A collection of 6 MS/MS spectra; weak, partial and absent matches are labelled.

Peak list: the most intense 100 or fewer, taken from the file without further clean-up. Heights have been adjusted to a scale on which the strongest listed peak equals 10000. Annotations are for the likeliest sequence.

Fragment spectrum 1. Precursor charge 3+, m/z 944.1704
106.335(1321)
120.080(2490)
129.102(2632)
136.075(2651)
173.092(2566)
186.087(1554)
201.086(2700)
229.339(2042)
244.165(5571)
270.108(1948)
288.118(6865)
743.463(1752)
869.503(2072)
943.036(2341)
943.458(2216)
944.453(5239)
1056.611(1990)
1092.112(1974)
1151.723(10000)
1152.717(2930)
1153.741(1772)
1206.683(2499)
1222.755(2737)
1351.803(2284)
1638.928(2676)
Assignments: 1151.723 y10; 288.118 b3; 244.165 y2; 1152.717 y10 isotope; 1222.755 y11; 201.086 b2; 1638.928 y15; 129.102 y1-H2O; 173.092 a2; 1206.683 y23++; 120.080 Imm-F; 1351.803 y12; 869.503 y16++; 1056.611 y19++; 1092.112 y20++; 270.108 b3-H2O; 743.463 y6; 186.087 internal-AN
Shortlist: {"AESMSAAANIFVGQ(deam)TEAPLVVRPFVPK": "likely", "AESMSAAAN(deam)IFVGQTEAPLVVRPFVPK": "long shot"}

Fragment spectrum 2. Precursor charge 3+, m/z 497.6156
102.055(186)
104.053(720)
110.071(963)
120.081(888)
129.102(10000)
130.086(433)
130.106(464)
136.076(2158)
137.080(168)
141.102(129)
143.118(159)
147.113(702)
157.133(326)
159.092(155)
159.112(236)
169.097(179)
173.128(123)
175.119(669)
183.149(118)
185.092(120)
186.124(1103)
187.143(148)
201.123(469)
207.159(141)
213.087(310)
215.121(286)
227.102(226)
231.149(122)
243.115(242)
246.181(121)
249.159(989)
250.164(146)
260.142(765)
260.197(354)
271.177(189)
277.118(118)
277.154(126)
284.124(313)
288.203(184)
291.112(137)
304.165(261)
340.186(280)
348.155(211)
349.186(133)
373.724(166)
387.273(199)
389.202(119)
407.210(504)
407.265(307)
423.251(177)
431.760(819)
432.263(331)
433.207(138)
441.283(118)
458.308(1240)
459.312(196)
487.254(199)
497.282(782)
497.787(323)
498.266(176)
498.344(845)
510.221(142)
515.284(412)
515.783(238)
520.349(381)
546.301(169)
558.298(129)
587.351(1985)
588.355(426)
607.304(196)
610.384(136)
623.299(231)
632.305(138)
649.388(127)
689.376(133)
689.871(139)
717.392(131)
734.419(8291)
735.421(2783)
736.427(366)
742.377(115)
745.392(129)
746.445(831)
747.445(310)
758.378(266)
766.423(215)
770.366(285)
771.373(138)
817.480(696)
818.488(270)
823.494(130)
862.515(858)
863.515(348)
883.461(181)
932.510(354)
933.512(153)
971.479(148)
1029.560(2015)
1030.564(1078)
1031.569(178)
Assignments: 129.102 y1-H2O; 136.076 Imm-Y; 1029.560 y9; 1030.564 y9 isotope; 249.159 a2; 120.081 Imm-F; 746.445 y6; 147.113 y1; 817.480 y7; 130.106 y1-H2O isotope; 130.086 y1-NH3; 515.284 y9++; 520.349 y4; 932.510 y8; 260.197 y2; 284.124 internal-PN(deam)A; 747.445 y6 isotope; 407.265 y3; 340.186 internal-PEL; 818.488 y7 isotope; 515.783 y9++ isotope; 623.299 internal-PN(deam)APEL; 487.254 internal-PELF; 102.055 Imm-E; 1031.569 y9 2nd isotope; 137.080 Imm-Y isotope; 373.724 y6++; 933.512 y8 isotope; 971.479 b9; 250.164 a2 isotope; 510.221 internal-PN(deam)APE; 349.186 internal-YGK; 689.376 y12++; 717.392 a7; 745.392 b7; 649.388 y5; 277.154 b2
Shortlist: {"LYGKPN(deam)APELFLK": "near certain"}
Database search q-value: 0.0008

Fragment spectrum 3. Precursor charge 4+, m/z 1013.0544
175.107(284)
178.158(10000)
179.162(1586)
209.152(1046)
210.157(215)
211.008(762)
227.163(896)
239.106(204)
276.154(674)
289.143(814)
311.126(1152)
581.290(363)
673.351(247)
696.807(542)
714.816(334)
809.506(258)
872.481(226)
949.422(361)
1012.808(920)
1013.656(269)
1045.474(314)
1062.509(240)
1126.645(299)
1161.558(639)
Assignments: 276.154 y3; 949.422 b8; 1045.474 b9-NH3; 175.107 y2; 1062.509 b9
Shortlist: {"QETM(ox)QTTLIVLAVSIVMALALWGIDGIMVRLVAFATGV as its M+2 isotope": "toss-up"}

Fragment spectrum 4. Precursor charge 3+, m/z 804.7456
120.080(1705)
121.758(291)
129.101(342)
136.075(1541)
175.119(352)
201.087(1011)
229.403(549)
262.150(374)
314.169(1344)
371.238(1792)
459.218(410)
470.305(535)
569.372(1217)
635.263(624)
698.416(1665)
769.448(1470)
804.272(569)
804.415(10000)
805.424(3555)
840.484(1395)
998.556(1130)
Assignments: 371.238 y3; 120.080 Imm-F; 698.416 y6; 136.075 Imm-Y; 769.448 y7; 840.484 y8; 314.169 b3; 569.372 y5; 998.556 y10; 201.087 b2; 470.305 y4; 459.218 b4-H2O; 175.119 y1
Shortlist: {"EALYLADEIFM(ox)TGTAAEVVPVR as its M+1 isotope": "very likely"}
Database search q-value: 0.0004

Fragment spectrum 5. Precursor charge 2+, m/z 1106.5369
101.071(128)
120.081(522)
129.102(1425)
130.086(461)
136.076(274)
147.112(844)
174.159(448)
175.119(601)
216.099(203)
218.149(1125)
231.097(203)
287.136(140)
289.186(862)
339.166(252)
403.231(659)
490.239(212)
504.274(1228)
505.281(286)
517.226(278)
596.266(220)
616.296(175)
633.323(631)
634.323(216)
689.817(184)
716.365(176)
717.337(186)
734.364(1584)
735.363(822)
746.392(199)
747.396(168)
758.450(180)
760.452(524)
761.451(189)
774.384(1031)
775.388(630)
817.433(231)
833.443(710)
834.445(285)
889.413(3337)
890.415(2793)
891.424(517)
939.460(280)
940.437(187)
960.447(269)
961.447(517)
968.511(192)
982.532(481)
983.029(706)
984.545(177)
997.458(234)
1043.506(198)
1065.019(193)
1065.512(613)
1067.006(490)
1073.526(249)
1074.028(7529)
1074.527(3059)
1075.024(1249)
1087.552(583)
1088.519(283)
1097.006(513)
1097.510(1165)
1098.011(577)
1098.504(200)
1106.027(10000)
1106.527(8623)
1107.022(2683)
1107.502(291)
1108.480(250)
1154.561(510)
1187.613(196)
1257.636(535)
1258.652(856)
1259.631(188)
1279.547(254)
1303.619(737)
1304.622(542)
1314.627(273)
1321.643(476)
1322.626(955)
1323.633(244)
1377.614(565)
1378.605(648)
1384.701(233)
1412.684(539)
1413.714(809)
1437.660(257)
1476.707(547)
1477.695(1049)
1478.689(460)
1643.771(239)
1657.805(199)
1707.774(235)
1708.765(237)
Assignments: 1074.028 parent-CH4SO++ isotope; 889.413 b8; 1074.527 parent-CH4SO++ 2nd isotope; 890.415 b8 isotope; 734.364 y7; 129.102 y1-H2O; 1075.024 parent-CH4SO++ 3rd isotope; 504.274 y5; 1097.510 parent-NH3++ isotope; 218.149 y2; 774.384 b7; 289.186 y3; 147.112 y1; 735.363 y7 isotope; 1303.619 y13-H2O; 833.443 y8; 403.231 y4; 633.323 y6; 775.388 b7 isotope; 1098.011 parent-NH3++ 2nd isotope; 1377.614 b13; 1476.707 b14; 1304.622 y13-H2O isotope; 1412.684 b14-CH4SO; 1257.636 y13-CH4SO; 120.081 Imm-F; 891.424 b8 2nd isotope; 961.447 b18++; 1097.006 parent-NH3++; 1321.643 y13; 130.086 y1-NH3; 505.281 y5 isotope; 834.445 y8 isotope; 960.447 b9; 1073.526 parent-CH4SO++; 634.323 y6 isotope; 490.239 b4; 1098.504 parent-NH3++ 3rd isotope; 746.392 a7; 717.337 y7-NH3; 716.365 y7-H2O; 616.296 y6-NH3; 747.396 a7 isotope; 287.136 internal-TNA
Shortlist: {"FADRNAVDAM(ox)GNVVTETNAAK as its M+2 isotope": "likely", "FADRNAVDAM(ox)GN(deam)VVTETNAAK as its M+1 isotope": "long shot"}

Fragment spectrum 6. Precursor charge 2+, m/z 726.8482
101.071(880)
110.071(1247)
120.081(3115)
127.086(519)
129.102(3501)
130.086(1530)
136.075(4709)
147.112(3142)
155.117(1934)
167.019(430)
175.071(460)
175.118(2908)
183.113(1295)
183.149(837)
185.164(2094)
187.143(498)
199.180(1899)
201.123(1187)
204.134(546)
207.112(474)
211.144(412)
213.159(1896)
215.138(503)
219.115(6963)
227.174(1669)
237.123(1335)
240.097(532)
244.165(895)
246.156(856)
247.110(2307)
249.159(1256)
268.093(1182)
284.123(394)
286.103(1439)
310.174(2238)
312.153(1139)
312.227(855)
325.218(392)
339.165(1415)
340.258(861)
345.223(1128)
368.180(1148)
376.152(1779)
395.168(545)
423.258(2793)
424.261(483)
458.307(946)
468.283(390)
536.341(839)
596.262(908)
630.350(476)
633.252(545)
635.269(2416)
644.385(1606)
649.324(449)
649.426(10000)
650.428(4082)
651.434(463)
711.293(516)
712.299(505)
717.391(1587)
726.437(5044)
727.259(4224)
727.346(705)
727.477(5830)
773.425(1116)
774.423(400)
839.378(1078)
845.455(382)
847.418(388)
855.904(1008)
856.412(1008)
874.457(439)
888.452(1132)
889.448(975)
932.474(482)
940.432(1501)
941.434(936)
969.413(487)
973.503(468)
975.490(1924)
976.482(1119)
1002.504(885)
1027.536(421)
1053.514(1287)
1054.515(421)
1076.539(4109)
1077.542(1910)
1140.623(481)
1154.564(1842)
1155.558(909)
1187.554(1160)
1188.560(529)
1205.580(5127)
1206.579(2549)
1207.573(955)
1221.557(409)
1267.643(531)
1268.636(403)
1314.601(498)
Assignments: 219.115 a2; 1205.580 y10; 1076.539 y9; 175.118 y1; 1206.579 y10 isotope; 247.110 b2; 975.490 y8; 1077.542 y9 isotope; 376.152 b3; 644.385 y5; 183.113 b2-CH4SO; 1187.554 y10-H2O; 312.153 b3-CH4SO; 888.452 y7; 345.223 y3; 773.425 y6; 889.448 y7 isotope; 1207.573 y10 2nd isotope; 458.307 y4; 246.156 y2; 1188.560 y10-H2O isotope; 774.423 y6 isotope
Shortlist: {"M(ox)VETSDEWIVAR as its M+1 isotope": "near certain"}
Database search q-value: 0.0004

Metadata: Taxonomy: Vibrio cholerae O1 biovar El Tor str. N16961. Anti-FLAG co-immunoprecipitation from mid-log LB cultures; SP3 cleanup, reduction, alkylation, trypsin digestion; nanoLC on Acclaim PepMap C18 (50 cm) coupled to Q Exactive Plus; Proteome Discoverer SequestHT search. Recorded for this sample: material: cell lysate immunoprecipitate; genotype: wild type with empty vector control; treatment: anti-FLAG pull-down; medium: LB; time: mid-log phase. For digestion, trypsin was used. Acquisition details: instrument Q Exactive Plus, fragmentation HCD.